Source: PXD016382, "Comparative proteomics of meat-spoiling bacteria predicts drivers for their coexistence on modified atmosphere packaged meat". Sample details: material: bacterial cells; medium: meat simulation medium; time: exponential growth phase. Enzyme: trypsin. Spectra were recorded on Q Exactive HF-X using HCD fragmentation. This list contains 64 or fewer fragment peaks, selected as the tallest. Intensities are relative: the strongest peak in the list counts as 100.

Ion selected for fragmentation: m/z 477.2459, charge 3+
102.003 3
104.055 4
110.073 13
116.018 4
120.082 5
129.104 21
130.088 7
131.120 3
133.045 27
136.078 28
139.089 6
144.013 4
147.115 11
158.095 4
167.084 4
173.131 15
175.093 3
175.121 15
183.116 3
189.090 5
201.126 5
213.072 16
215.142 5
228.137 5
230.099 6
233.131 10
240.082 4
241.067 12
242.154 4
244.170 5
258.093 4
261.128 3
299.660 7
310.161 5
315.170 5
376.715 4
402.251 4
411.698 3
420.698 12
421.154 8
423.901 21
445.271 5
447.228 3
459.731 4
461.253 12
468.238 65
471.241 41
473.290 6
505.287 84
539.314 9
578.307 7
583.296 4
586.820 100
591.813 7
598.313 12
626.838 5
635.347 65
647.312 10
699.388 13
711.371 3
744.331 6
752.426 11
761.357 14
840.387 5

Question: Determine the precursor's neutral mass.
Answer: 1428.716 Da; that is (m/z − 1.00728) times 3.

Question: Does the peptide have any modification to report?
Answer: Yes. Modification list: carbamidomethylation on C1.

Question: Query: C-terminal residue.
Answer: That is arginine (R).

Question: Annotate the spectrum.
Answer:
175.12: y1+
402.25: y3+
473.29: y4+
699.39: y6+
505.29: y9++
586.82: y10++
635.35: y11++
423.90: y11+++
258.09: b2+
158.10: y1-NH3+
578.31: y10-NH3++
626.84: y11-NH3++
240.08: b2-H2O+
133.05: a1+
230.10: a2+
471.24: precursor-H2O+++
228.14: internal QV
233.13: internal PY-CO
261.13: internal PY
136.08: imm(Y)

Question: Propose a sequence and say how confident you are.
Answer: C[Carbamidomethyl]PYGPRPEAQVR
Confidence: near certain
Other candidates: -